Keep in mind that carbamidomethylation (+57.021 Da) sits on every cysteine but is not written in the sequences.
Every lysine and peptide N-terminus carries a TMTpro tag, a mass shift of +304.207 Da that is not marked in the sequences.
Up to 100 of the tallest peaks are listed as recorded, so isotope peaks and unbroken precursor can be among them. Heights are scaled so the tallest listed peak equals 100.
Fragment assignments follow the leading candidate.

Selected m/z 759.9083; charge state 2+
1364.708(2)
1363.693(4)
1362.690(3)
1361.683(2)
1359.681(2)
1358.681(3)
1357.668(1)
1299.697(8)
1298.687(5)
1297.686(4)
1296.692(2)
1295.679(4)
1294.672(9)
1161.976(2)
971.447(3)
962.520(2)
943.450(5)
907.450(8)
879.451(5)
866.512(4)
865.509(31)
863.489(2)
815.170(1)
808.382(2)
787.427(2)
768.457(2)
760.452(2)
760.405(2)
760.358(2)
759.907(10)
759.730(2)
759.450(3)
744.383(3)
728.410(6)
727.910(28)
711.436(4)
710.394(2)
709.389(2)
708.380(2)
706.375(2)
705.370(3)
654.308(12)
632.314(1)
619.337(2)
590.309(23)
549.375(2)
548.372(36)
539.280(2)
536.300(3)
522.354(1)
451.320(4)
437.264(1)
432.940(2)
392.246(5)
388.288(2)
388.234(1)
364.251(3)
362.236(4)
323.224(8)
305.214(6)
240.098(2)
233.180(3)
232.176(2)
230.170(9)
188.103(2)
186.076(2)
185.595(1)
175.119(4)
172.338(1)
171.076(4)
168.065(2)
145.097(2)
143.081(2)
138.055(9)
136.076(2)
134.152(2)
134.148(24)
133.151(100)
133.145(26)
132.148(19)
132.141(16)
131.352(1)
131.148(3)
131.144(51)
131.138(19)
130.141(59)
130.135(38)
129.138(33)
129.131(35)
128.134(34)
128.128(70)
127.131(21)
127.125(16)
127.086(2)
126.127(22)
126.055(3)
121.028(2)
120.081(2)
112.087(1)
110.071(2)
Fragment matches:
451.32,y1 +K
548.37,y2 +P
711.44,y3 +Y
768.46,y4 +G
865.51,y5 +P
392.25,b1 +S
539.28,b2 +M[Oxidation]
654.31,b3 +D
808.38,b5 +PG
971.45,b6 +Y
962.52,y6-H2O
590.31,b3-CH4SO
744.38,b5-CH4SO
907.45,b6-CH4SO
364.25,a1
943.45,a6
727.91,p-CH4SO 2+
759.91,p 2+
136.08,imm(Y)
305.21,whole tag
126.13,tag reporter
127.13,tag reporter
127.13,tag reporter
128.13,tag reporter
128.13,tag reporter
129.13,tag reporter
129.14,tag reporter
130.14,tag reporter
130.14,tag reporter
131.14,tag reporter
131.14,tag reporter
131.15,tag reporter
132.14,tag reporter
132.15,tag reporter
133.15,tag reporter
133.15,tag reporter
134.15,tag reporter
134.15,tag reporter
549.38,y2 M+1
728.41,p-CH4SO 2+ M+1
760.41,p 2+ M+1
866.51,y5 M+1
Plausible peptides:
  SM[Oxidation]DPGYPK (confidence 99%)
Calculated monoisotopic mass: 1517.8045 Da; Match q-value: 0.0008; Protein's organism: Homo sapiens; Observed mass: 1517.802 Da; Order not fixed by the main ion series: none

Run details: Origin (species): Homo sapiens. Proteins were subjected to digestion with trypsin. Instrument and fragmentation method: Orbitrap Exploris 480, HCD.